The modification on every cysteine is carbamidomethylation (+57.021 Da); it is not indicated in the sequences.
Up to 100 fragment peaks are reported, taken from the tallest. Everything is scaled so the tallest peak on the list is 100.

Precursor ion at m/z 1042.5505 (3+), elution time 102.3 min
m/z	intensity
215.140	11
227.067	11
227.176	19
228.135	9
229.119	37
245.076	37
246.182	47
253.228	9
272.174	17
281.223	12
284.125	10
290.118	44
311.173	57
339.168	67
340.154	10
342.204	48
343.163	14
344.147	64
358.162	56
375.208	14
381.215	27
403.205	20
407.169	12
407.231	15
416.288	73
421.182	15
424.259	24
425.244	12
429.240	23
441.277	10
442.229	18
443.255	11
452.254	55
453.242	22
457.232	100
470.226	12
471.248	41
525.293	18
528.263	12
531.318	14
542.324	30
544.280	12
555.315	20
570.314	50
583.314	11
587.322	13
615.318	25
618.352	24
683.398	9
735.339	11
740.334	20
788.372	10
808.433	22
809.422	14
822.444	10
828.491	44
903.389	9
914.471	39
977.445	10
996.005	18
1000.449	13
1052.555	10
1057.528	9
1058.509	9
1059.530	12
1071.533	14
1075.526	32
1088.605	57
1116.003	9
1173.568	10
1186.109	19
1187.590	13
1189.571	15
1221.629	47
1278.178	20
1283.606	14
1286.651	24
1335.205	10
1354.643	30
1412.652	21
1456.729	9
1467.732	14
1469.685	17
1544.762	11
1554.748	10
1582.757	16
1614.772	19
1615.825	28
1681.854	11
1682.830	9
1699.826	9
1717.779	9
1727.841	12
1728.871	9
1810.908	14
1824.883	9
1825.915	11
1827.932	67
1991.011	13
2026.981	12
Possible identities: not identified
Precursor neutral mass: 3124.630 Da

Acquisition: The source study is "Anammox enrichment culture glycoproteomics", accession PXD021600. Species in the dataset: Candidatus Kuenenia stuttgartensis and Candidatus Brocadia sapporoensis. Recorded for this sample: material: enrichment culture biomass. Cleaved with trypsin. Note that the data were acquired on Q Exactive with HCD fragmentation.